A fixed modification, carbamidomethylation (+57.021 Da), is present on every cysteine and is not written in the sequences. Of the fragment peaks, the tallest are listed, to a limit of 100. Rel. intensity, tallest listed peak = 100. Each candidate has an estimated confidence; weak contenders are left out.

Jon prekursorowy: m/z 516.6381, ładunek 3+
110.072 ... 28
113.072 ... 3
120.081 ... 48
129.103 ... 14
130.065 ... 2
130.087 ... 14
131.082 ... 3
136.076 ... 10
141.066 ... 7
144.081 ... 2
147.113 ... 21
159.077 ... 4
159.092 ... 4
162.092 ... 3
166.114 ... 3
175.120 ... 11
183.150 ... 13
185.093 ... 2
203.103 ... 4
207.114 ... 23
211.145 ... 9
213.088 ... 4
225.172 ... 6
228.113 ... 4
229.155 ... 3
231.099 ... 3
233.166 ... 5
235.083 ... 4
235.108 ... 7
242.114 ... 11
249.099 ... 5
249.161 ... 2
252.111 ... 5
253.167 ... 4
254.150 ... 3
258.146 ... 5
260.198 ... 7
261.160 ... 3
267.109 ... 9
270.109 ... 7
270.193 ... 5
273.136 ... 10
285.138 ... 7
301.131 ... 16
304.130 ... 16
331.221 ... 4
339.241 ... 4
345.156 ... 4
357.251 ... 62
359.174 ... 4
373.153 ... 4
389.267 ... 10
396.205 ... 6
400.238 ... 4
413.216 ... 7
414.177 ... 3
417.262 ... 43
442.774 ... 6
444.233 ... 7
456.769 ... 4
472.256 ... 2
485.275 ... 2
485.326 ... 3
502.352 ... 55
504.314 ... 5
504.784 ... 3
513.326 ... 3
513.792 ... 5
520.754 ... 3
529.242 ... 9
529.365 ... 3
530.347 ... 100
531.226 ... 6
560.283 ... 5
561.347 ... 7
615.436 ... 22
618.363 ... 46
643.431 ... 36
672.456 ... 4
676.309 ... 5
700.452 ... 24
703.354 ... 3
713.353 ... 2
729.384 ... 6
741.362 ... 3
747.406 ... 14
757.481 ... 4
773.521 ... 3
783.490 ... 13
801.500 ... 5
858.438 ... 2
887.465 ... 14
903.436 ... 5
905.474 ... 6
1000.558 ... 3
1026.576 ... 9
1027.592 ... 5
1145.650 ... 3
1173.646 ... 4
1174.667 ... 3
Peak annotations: {"147.113": "y1 +K", "260.198": "y2 +L", "357.251": "y3 +P", "504.314": "y4 +F", "561.347": "y5 +G", "618.363": "y6 +G", "747.406": "y7 +E", "905.474": "y9 +GT", "270.193": "b2 +RL", "417.262": "b3 +F", "530.347": "b4 +I", "643.431": "b5 +L", "700.452": "b6 +G", "801.500": "b7 +T", "129.103": "y1-H2O", "130.087": "y1-NH3", "339.241": "y3-H2O", "887.465": "y9-H2O", "444.233": "y9-H2O++", "1000.558": "y10-H2O", "253.167": "b2-NH3", "400.238": "b3-NH3", "783.490": "b7-H2O", "456.769": "b8-H2O++", "1026.576": "b10-H2O", "513.792": "b10-H2O++", "1173.646": "b11-H2O", "389.267": "a3", "502.352": "a4", "615.436": "a5", "672.456": "a6", "131.082": "GT-CO internal", "141.066": "GT-H2O internal", "159.077": "GT internal", "183.150": "PL-CO internal", "203.103": "TE-CO internal", "211.145": "PL internal", "213.088": "TE-H2O internal", "231.099": "TE internal", "233.166": "LF-CO internal", "261.160": "LF internal", "359.174": "GGFP internal", "120.081": "imm. F"}
Best candidate: RLFILGTEGGFPLK [99%]
Molecular formula: C74H118N18O18 | Calculated mass: 1546.8871 Da | Bonds covered: 12 of 13 | Protein's organism: Homo sapiens | Precursor neutral mass: 1546.892 Da | Order not fixed by the main ion series: R1-L2

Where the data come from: The sample under study is from Homo sapiens. Precursors were fragmented using HCD.